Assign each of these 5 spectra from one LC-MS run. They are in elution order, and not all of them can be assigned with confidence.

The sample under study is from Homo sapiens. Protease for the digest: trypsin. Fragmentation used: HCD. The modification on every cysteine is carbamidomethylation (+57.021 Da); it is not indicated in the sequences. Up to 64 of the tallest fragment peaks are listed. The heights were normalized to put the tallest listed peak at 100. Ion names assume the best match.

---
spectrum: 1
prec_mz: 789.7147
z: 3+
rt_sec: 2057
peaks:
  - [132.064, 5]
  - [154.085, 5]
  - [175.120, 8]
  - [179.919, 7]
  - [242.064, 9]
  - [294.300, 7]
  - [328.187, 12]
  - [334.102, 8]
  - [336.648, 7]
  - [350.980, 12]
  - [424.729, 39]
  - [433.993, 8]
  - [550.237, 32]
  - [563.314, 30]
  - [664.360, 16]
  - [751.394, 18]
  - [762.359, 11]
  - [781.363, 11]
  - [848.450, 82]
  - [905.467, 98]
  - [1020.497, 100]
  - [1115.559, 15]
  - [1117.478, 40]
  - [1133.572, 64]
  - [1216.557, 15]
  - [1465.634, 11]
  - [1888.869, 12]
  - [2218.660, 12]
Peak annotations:
175.120	y1 +R
563.314	y5
664.360	y6 +T
751.394	y7 +S
848.450	y8 +P
424.729	y8++
905.467	y9 +G
1020.497	y10 +D
1133.572	y11 +L
1115.559	y11-H2O
1117.478	b14-H2O
1216.557	b15-H2O
328.187	int. VLD
Interpretation: AGVSSGTN[Deamidated]GGASTSVLDGPSTSSTIR
ID confidence: 0.90
Precursor error: +1.1 ppm | Species: Homo sapiens

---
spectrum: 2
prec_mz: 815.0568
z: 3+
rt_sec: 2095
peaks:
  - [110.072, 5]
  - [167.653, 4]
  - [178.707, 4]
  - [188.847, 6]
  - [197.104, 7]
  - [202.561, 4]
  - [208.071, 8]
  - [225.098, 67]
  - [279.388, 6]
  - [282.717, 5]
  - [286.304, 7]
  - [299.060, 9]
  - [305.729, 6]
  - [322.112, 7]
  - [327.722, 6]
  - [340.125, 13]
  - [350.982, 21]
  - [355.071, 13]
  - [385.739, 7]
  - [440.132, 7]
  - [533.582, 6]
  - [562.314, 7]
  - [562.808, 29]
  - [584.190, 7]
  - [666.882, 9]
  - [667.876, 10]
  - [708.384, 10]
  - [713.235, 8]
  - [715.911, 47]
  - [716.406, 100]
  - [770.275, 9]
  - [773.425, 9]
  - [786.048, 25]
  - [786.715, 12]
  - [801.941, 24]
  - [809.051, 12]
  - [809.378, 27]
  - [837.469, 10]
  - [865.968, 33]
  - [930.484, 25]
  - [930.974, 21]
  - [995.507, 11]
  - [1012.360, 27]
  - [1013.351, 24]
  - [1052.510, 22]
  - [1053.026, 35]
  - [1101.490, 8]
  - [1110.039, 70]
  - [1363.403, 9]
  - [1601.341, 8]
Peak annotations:
327.722	y5++
562.808	y9++
667.876	y11++ +PI
716.406	y12++ +P
773.425	y13++ +N
801.941	y14++ +G
865.968	y16++ +GA
930.484	y17++ +E
1052.510	y19++ +DE
1110.039	y20++ +D
786.048	y21+++ +H
225.098	b2 +SH
340.125	b3 +D
584.190	b5 +DE
713.235	b6 +E
1012.360	b10
322.112	b3-H2O
197.104	a2
809.051	p-H2O+++
809.378	p-NH3+++
110.072	imm. H
Interpretation: SHDDEEGAGNPPIPEQ[Deamidated]DRPLLR
ID confidence: 0.75
Other candidates: SHDDEEGAGN[Deamidated]PPIPEQDRPLLR (prob. 0.15)
Positional isomers that this scan does not fully resolve.
Species: Homo sapiens

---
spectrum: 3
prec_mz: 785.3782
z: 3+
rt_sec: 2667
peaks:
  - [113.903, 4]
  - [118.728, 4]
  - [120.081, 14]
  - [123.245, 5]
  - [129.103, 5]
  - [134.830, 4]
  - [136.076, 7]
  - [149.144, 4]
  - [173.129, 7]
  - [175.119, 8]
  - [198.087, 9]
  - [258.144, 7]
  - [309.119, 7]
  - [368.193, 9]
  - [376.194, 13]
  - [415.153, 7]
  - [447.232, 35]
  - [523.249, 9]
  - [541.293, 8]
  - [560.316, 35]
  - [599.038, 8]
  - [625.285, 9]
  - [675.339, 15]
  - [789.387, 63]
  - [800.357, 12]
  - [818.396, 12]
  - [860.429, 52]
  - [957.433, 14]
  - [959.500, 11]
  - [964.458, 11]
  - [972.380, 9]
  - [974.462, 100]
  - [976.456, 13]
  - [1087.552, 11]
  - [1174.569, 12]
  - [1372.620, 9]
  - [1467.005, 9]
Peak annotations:
175.119	y1 +R
376.194	y3 +NS
447.232	y4 +A
560.316	y5 +L
675.339	y6 +D
789.387	y7 +N
860.429	y8 +A
974.462	y9 +N
1087.552	y10 +L
1174.569	y11 +S
368.193	b4
964.458	b9
957.433	y9-NH3
523.249	b6-NH3
800.357	b8-NH3
129.103	a2
120.081	imm. F
136.076	imm. Y
Interpretation: VGPNATYNFSQSLNANDLANSR via the M+1 peak
ID confidence: 0.90
Species: Homo sapiens

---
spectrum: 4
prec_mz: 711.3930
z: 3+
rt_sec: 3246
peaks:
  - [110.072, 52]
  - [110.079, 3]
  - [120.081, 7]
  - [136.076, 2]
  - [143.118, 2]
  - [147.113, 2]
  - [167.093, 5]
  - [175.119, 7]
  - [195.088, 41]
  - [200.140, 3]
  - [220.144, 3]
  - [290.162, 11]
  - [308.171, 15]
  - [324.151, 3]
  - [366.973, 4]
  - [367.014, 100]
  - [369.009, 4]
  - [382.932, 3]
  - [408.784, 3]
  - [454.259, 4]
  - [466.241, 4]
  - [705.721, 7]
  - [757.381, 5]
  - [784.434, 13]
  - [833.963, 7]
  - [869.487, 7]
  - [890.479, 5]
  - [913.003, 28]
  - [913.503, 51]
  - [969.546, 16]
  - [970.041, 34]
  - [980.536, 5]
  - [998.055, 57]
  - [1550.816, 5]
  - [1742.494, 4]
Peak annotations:
175.119	y1 +R
454.259	y7++
784.434	y13++
833.963	y14++ +V
869.487	y15++ +A
913.003	y16++ +S
969.546	y17++ +L
998.055	y18++ +G
195.088	b2 +HG
308.171	b3 +L
466.241	b5 +SA
890.479	y7-NH3
290.162	b3-H2O
167.093	a2
705.721	p-NH3+++
110.072	imm. H
120.081	imm. F
136.076	imm. Y
913.503	y16++ M+1
970.041	y17++ M+1
Interpretation: HGLSAVGIFTLEYSVQRVR
ID confidence: 0.90
Precursor error: +1.6 ppm | Species: Homo sapiens

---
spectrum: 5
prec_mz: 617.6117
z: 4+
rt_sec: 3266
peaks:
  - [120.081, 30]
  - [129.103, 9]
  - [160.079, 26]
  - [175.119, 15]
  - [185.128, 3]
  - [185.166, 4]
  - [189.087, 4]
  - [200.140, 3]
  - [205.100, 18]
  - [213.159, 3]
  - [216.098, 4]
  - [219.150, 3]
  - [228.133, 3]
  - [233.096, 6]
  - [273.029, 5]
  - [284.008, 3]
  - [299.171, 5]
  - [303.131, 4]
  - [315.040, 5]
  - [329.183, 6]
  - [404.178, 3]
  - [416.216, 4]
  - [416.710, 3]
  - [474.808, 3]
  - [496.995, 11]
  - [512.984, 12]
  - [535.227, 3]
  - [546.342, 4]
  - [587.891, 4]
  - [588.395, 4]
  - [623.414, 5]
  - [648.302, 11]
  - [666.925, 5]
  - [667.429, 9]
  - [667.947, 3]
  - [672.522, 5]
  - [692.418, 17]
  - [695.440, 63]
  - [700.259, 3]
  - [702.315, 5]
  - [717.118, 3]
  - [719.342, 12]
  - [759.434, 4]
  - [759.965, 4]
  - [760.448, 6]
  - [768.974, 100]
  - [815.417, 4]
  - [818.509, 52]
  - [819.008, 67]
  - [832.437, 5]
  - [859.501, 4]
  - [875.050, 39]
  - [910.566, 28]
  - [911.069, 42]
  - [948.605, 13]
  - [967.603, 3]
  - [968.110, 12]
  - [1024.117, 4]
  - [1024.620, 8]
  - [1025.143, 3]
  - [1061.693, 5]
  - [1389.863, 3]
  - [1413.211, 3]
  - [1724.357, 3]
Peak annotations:
175.119	y1 +R
692.418	y6
948.605	y8 +KK
474.808	y8++
1061.693	y9 +L
587.891	y10++ +L
623.414	y11++ +A
666.925	y12++ +S
1389.863	y13 +G
695.440	y13++
768.974	y14++ +F
512.984	y14+++
818.509	y15++ +V
875.050	y16++ +L
910.566	y17++ +A
1024.117	y19++ +NL
233.096	b2 +MT
535.227	b5 +STN
648.302	b6 +L
719.342	b7 +A
832.437	b8 +L
759.965	y14-H2O++
760.448	y14-NH3++
702.315	b7-NH3
205.100	a2
185.128	int. LA
185.166	int. LV-CO
189.087	int. TS
200.140	int. NL-CO
213.159	int. LV
216.098	int. TN
228.133	int. NL
299.171	int. NLA
303.131	int. STN
329.183	int. TNL
404.178	int. TSTN
416.216	int. STNL
120.081	imm. F
588.395	y10++ M+1
819.008	y15++ M+1
911.069	y17++ M+1
1024.620	y19++ M+1
Interpretation: MTSTNLALVFGSALLKKGKFGKR
ID confidence: 0.99
Precursor error: +1.3 ppm | Species: Homo sapiens